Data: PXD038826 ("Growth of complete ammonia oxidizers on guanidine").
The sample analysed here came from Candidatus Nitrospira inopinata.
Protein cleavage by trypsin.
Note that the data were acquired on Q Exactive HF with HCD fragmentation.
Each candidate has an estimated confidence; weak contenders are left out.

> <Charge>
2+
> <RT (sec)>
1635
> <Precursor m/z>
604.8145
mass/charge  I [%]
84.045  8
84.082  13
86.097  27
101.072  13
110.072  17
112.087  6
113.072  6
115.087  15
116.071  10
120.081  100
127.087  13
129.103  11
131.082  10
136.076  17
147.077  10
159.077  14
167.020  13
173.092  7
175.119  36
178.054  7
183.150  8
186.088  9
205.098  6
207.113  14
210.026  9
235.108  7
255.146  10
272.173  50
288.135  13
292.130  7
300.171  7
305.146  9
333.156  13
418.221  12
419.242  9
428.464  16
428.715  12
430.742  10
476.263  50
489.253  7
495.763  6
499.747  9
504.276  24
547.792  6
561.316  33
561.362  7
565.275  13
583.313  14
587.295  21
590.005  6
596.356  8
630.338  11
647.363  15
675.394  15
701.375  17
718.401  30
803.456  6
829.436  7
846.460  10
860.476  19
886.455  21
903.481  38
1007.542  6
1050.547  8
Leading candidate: ASFGQAK[Carbamyl]GFPR
Estimated confidence: 90%
Error: +3.8 ppm; Cleavages seen: 9 of 10; Species: Candidatus Nitrospira; Observed mass: 1207.614 Da; Order taken from the database: A1-S2
Assignments: Imm-Q-NH3 at 84.05, Imm-Q at 101.07, Imm-R-NH3 at 112.09, Imm-F at 120.08, a_2 at 131.08, b_2 at 159.08, y_1 at 175.12, internal GQ at 186.09, internal FG at 205.10, internal SF-CO at 207.11, internal SF at 235.11, y_2-NH3 at 255.15, y_2 at 272.17, b_3-H2O at 288.14, internal SFG at 292.13, internal FGQ at 333.16, y_3 at 419.24, y_4 at 476.26, y_5-NH3 at 630.34, y_5 at 647.36, y_6-NH3 at 701.38, y_6 at 718.40, y_7-NH3 at 829.44, y_7 at 846.46, y_8-NH3 at 886.46, y_8 at 903.48, y_9 at 1050.55